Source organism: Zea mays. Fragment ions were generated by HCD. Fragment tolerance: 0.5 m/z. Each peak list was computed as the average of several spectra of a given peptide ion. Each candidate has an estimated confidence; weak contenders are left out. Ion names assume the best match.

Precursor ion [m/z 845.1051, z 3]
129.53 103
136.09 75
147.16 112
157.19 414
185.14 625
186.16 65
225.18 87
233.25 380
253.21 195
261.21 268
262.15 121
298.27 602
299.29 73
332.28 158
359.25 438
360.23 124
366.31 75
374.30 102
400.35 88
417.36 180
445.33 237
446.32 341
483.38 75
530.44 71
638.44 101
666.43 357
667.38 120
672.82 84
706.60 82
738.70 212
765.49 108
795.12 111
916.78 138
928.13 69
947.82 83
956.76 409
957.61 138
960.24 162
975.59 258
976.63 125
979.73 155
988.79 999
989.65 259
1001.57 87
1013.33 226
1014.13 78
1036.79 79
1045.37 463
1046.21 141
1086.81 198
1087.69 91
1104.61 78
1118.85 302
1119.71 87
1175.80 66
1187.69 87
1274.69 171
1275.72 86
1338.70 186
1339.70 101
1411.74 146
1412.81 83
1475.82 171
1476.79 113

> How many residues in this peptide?
The peptide has 24 residues.

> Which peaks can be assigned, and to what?
y19²⁺ 988.79, b2 185.14, b3 298.27, y20²⁺ 1045.37, y3 359.25, a2 157.19, y6 666.43, y4 446.32, y21²⁺ 1118.85, y9 975.59, b4 445.33, y13²⁺ 738.70, y12 1338.70, a4 417.36, y13 1475.82, y18²⁺ 960.24, y19-H2O²⁺ 979.73, y17²⁺ 916.78, y9+i 976.63, y3+i 360.23, y6+i 667.38, y13+i 1476.79, y1 147.16, y14²⁺ 795.12, y7 765.49, y12+i 1339.70, b14-H2O²⁺ 706.60, y10 1104.61, imm Y 136.09

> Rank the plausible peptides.
  ALLFLGSGSVIHSM[Oxidation]EPLVGYSPDK (very high, 99%)

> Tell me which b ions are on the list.
b2, b3 and b4.

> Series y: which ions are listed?
y1, y3, y4, y6, y7, y9, y10, y12, y13, y14, y17, y18, y19, y20 and y21.

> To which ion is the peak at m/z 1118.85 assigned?
The peak at m/z 1118.85 is the ion y21²⁺, which here means the last 21 residues (FLGSGSVIHSMEPLVGYSPDK), charge 2+.